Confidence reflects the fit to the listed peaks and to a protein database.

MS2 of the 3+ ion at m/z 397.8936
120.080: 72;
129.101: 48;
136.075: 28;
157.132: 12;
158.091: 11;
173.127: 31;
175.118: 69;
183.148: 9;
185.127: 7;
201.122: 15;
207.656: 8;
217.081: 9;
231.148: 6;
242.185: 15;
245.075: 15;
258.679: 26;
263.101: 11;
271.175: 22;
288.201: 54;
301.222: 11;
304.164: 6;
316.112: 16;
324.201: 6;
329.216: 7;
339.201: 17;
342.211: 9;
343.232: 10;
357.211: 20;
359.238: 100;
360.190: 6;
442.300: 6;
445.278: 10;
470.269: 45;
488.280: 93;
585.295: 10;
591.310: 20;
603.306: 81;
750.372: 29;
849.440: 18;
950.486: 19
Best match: LKTVFDEAIR [99%]
Mods: none | Elemental formula: C54H90N14O16 | Matched intensity: 78% | Bond coverage: 8 of 9 | Precursor neutral mass: 1190.659 Da | Cleavage: one end was not made by the enzyme | Order taken from the database: L1-K2
Annotation: 175.118: y1; 288.201: y2; 359.238: y3; 488.280: y4; 603.306: y5; 750.372: y6; 849.440: y7; 950.486: y8; 242.185: b2; 343.232: b3; 442.300: b4; 158.091: y1-NH3; 271.175: y2-NH3; 342.211: y3-NH3; 470.269: y4-H2O; 585.295: y5-H2O; 157.132: internal-AI-CO; 173.127: internal-TV-CO; 185.127: internal-AI; 201.122: internal-TV; 217.081: internal-DE-CO; 245.075: internal-DE; 263.101: internal-FD; 316.112: internal-DEA; 329.216: internal-KTV; 120.080: imm F

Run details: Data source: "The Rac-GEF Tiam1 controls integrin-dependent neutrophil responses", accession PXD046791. Taxon: Mus musculus. Experimental condition: material: neutrophils; treatment: fMLP; bait GST-Rac1-G15A; extract: GST-Rac1-G15A pull-down, high-pH reversed-phase fractions. Enzyme used for proteolysis: trypsin. How were the spectra acquired? On Orbitrap Fusion Lumos, using HCD.